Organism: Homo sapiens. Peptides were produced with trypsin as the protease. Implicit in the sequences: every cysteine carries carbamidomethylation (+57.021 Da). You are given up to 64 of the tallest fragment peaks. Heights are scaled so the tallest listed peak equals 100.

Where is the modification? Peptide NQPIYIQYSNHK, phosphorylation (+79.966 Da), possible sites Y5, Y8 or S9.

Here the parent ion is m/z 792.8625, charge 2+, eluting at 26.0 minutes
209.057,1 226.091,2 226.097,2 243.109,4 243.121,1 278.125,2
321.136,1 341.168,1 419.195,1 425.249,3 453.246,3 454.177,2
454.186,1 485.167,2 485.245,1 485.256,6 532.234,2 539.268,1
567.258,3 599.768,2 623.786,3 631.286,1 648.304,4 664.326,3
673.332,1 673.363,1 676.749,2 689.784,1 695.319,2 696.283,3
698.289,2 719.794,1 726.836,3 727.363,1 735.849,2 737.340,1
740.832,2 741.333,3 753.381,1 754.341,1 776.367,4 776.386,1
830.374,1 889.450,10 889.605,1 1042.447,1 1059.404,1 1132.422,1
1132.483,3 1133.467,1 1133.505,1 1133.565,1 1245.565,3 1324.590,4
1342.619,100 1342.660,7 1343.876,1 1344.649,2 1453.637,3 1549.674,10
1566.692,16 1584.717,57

Modification site Y5, peptide NQPIY(+79.97)IQYSNHK. Checked against y5 at 648.304, y6 at 776.367 and y7 at 889.450: Y5 fits, no fit for Y8. y5 at 648.304, y6 at 776.367 and y7 at 889.450 will fit Y5 but will not fit S9.

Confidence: firm, 99%
Peak labels: b2 = 243.11 | a4 = 425.25 | b4 = 453.25 | int(PIY(+79.97)) = 454.18 | y4 = 485.25 | int(PIY(+79.97)I) = 567.26 | y5-NH3 = 631.29 | y5 = 648.30 | int(PIY(+79.97)IQ) = 695.32 | b5 = 696.28 | y11-H2O++ = 726.84 | y11++ = 735.85 | y6 = 776.37 | y7 = 889.45 | y8 = 1132.48 | y9 = 1245.57 | y10 = 1342.62 | y11-NH3 = 1453.64 | p = 1584.72